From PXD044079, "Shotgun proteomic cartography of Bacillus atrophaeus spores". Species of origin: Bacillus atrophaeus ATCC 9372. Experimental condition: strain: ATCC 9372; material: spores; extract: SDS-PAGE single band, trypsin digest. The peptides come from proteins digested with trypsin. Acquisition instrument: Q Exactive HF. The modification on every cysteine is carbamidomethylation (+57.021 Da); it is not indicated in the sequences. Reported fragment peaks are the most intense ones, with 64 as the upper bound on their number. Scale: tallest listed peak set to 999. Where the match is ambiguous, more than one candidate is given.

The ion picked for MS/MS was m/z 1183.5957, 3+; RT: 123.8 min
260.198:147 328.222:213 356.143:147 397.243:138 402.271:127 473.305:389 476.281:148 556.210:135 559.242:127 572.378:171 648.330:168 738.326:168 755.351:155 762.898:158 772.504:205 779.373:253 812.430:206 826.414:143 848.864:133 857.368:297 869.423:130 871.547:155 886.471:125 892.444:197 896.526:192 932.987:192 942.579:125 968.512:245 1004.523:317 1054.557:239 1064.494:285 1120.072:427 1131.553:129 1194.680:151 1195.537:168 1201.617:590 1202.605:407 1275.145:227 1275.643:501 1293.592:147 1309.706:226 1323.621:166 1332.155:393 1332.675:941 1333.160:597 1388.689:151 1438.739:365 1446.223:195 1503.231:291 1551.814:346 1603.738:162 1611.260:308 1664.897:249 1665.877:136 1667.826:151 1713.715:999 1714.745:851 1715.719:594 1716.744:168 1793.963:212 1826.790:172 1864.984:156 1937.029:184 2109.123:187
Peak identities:
y2 +IK 260.198
y4 +AA 402.271
y5 +A 473.305
y6 +V 572.378
y8 +TV 772.504
y9 +V 871.547
y10 +A 942.579
y12 +HD 1194.680
y13 +D 1309.706
y14 +E 1438.739
y15 +L 1551.814
y16 +L 1664.897
y17 +E 1793.963
y18 +A 1864.984
y18(2+) 932.987
y19(2+) +A 968.512
y21(2+) +TA 1054.557
y22(2+) +M 1120.072
y23(2+) +Y 1201.617
y24(2+) +F 1275.145
y25(2+) +N 1332.155
y26(2+) +L 1388.689
y27(2+) +N[+0.9840] 1446.223
y28(2+) +N 1503.231
y30(2+) +SE 1611.260
y31(2+) +I 1667.826
b3 +TII 328.222
b4-H2O 397.243
b7-H2O 755.351
b8-NH3 869.423
b11-NH3 1293.592
y24(2+) iso1 1275.643
Ranking:
1. TIISENN[+0.9840]LNFYMTAAAELLEDHDAVTVVAAAIK - 50%
2. TIISEN[+0.9840]NLNFYMTAAAELLEDHDAVTVVAAAIK - 30%
3. TIISENNLN[+0.9840]FYMTAAAELLEDHDAVTVVAAAIK - 15%
Protein: DEAD-box ATP-dependent RNA helicase CshA (cshA, A0ABM5M4I0)
Residues: 389-421
Observed mass: 3547.765 Da